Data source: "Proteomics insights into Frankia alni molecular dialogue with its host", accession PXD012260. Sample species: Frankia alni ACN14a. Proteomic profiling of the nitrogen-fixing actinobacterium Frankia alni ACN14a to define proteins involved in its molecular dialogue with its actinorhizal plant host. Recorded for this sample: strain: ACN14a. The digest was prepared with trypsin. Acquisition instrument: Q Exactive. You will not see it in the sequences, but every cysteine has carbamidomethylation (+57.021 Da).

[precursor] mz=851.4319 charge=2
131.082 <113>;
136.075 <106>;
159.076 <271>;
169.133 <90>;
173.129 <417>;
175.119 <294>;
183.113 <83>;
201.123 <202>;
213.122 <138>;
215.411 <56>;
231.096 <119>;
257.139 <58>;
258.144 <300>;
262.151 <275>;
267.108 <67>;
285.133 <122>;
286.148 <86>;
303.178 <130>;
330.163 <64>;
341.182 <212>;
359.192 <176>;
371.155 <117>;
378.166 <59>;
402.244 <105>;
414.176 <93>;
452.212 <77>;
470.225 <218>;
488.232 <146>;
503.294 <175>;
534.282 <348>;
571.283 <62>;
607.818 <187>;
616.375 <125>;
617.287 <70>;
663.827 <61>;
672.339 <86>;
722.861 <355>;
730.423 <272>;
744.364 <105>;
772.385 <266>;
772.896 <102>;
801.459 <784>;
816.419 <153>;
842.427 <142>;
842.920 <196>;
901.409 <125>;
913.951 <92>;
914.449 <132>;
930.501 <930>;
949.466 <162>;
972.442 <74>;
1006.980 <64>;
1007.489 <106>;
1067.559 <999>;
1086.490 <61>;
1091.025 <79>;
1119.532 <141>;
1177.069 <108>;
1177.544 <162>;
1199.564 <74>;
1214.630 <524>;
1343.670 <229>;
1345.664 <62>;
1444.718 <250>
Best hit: SAVTEFHEANLTVQR
Match confidence: very high
Modifications: none
Elemental formula: C73H116N22O25
Precursor mass error: +0.6 ppm
Matched intensity: 78%
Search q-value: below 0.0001
Protein: Maltooligosyl trehalose synthase ((1, 4)-alpha-D-glucan 1-alpha-D-glucosylmutase) (treY, Q0RNX0)
Position in protein: 484-498
Residues whose order the peaks leave open: S1-A2
Peaks accounted for: a2 (131.082) | b2 (159.076) | int VT-28 (173.129) | y1 (175.119) | int VT-18 (183.113) | int VT (201.123) | int TE (231.096) | int FH-28 (257.139) | b3 (258.144) | int HE (267.108) | int FH (285.133) | y2-17 (286.148) | y2 (303.178) | int VTE (330.163) | b4-18 (341.182) | b4 (359.192) | int TEF (378.166) | y3 (402.244) | int EFH (414.176) | b5-18 (470.225) | b5 (488.232) | y4 (503.294) | y9^2 (534.282) | y10^2 (607.818) | y5 (616.375) | b6-18 (617.287) | y11-17^2 (663.827) | y11^2 (672.339) | y12^2 (722.861) | y6 (730.423) | y7 (801.459) | precursor-18^2 (842.427) | precursor-17^2 (842.920) | b8 (901.409) | y8 (930.501) | b9 (972.442) | y9 (1067.559) | b10 (1086.490) | b11 (1199.564) | y10 (1214.630) | y11 (1343.670) | y12 (1444.718)